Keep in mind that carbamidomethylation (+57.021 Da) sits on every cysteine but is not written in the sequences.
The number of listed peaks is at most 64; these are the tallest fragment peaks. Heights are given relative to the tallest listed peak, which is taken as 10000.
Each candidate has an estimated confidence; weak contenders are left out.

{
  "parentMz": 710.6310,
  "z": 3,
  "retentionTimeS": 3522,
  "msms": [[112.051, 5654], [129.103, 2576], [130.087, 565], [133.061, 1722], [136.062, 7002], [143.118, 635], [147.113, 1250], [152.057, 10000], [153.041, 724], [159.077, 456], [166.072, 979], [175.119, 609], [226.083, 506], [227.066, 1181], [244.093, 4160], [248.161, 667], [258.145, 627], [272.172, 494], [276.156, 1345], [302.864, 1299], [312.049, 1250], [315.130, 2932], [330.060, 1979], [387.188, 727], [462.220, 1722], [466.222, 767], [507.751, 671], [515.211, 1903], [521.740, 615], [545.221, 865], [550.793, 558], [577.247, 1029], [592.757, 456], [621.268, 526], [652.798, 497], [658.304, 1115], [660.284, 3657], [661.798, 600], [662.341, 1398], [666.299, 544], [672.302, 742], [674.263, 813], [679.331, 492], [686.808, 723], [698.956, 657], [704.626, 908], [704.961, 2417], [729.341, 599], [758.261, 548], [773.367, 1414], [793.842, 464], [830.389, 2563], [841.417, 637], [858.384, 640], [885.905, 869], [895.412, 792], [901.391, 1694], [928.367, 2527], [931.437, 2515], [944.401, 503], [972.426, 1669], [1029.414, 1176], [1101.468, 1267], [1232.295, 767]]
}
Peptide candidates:
  DQALKDDDAETGLT[+79.9663]DGEEK (99%)
Elemental formula: C82H133N22O42P
Explained intensity: 48%
Bonds covered: 11 of 18
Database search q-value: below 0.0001
Organism: Homo sapiens
Order taken from the database: D1-Q2, L4-D8, G12-L13, G16-E17
Ion assignments: y1 at 147.113; y2 at 276.156; y4 at 462.220; y5 at 577.247; y6 at 758.261; y8 at 928.367; y9 at 1029.414; y9²⁺ at 515.211; b2 at 244.093; b3 at 315.130; b8 at 901.391; b9 at 972.426; b10 at 1101.468; y1-H2O at 129.103; y1-NH3 at 130.087; y2-H2O at 258.145; y3-H2O at 387.188; y6-H3PO4 at 660.284; y7-H3PO4 at 773.367; y8-H3PO4 at 830.389; y9-H3PO4 at 931.437; y9-H3PO4²⁺ at 466.222; b2-H2O at 226.083; b2-NH3 at 227.066; b11-H2O²⁺ at 592.757; b12-H2O²⁺ at 621.268; precursor-H2O³⁺ at 704.626; precursor-NH3³⁺ at 704.961; TG internal at 159.077

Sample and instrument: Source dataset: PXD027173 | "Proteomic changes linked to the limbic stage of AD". Organism: Homo sapiens. Sample details: material: brain tissue, entorhinal cortex; clinical group: Alzheimer's disease (Braak stage III-IV); extract: Fe(III)-IMAC phosphopeptide enrichment. Digest: trypsin. Instrument = Q Exactive HF; fragmentation = HCD.